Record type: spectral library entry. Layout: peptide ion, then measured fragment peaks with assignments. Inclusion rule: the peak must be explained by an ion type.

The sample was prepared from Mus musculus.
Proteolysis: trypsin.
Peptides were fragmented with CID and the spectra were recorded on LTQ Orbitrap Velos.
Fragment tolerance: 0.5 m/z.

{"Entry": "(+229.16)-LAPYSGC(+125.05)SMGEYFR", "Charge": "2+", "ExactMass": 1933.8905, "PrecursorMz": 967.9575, "mz_array": [315.3,343.3,386.4,414.3,415.4,485.3,674.4,797.1,1133.5,1134.6,1174.4,1261.5,1450.6,1521.5,1592.6], "intensity_array": [13,43,14,100,20,22,15,16,11,10,17,15,24,79,33], "ann": ["a1","b1","a2","b2","b2+i","y3","b4","y13²⁺","b8","b8+i","y9","y10","b11","y12","y13"]}
P(correct): 99%

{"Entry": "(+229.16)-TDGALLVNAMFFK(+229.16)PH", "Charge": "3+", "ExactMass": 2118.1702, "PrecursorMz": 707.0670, "mz_array": [235.1,253.1,450.3,507.4,518.4,542.9,687.4,688.3,757.4,758.5,800.5,801.4,899.5,900.5,904.5,905.5,934.1,982.6,1035.5,1036.6,1084.6,1215.6,1220.5], "intensity_array": [4,6,5,2,2,31,7,2,8,2,10,2,4,1,9,2,100,2,5,1,3,2,2], "ann": ["y2-H2O","y2","b7²⁺","b8²⁺","y6²⁺","b9²⁺","b5","b5+i","y4","y4+i","b6","b6+i","b7","b7+i","y5","y5+i","b13²⁺","b14²⁺","y6","y6+i","b9","b10","y8"]}
P(correct): 99%